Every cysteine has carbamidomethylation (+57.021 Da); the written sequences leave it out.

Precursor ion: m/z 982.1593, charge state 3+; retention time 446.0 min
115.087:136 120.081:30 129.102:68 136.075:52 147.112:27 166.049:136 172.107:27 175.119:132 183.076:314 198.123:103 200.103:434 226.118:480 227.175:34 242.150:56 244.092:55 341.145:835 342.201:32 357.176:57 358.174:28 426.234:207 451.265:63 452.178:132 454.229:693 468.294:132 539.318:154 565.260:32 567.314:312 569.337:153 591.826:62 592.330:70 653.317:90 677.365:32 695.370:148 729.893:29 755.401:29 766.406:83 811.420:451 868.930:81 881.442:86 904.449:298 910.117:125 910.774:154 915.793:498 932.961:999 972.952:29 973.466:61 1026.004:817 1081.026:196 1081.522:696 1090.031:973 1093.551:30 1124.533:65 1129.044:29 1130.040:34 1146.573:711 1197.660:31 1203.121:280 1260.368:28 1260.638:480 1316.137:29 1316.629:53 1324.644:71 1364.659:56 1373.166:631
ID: AQPQDLIQWGADYFEALSRGETPPVR
Confidence in the match: confident
Intensity explained: 88%; Backbone bonds with an ion: 17 of 25; From protein: Ropporin-1B (ROPN1B, Q9BZX4); Protein positions: 28-53; Neutral mass: 2943.456 Da; Residues whose order the peaks leave open: A1-Q2, F14-E15, A16-R19, G20-E21, P23-V25
Fragment assignments: 120.081 [imm F] | 136.075 [imm Y] | 172.107 [a2] | 175.119 [y1] | 183.076 [b2-NH3] | 198.123 [int QP-CO] | 200.103 [b2] | 226.118 [int QP] | 227.175 [int LI] | 242.150 [int IQ] | 244.092 [int QD] | 341.145 [int PQD] | 342.201 [int DLI] | 357.176 [int QDL] | 451.265 [y4-NH3] | 454.229 [int PQDL] | 468.294 [y4] | 567.314 [int PQDLI] | 569.337 [y5] | 591.826 [y11++] | 592.330 [y11++ M+1] | 653.317 [b6] | 695.370 [int PQDLIQ] | 729.893 [y13++] | 755.401 [y7] | 766.406 [b7] | 811.420 [y14++] | 868.930 [y15++] | 904.449 [y16++] | 915.793 [y24+++] | 932.961 [y17++] | 1026.004 [y18++] | 1081.026 [y19-H2O++] | 1081.522 [y19-NH3++] | 1090.031 [y19++] | 1146.573 [y20++] | 1203.121 [y21++] | 1260.638 [y22++] | 1316.137 [y23-NH3++] | 1316.629 [y23-NH3++ M+1] | 1324.644 [y23++] | 1364.659 [y24-NH3++] | 1373.166 [y24++]

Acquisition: The biological material was derived from Homo sapiens. Sample details: material: ejaculated spermatozoa. Cleavage enzyme: trypsin. Ions fragmented via HCD.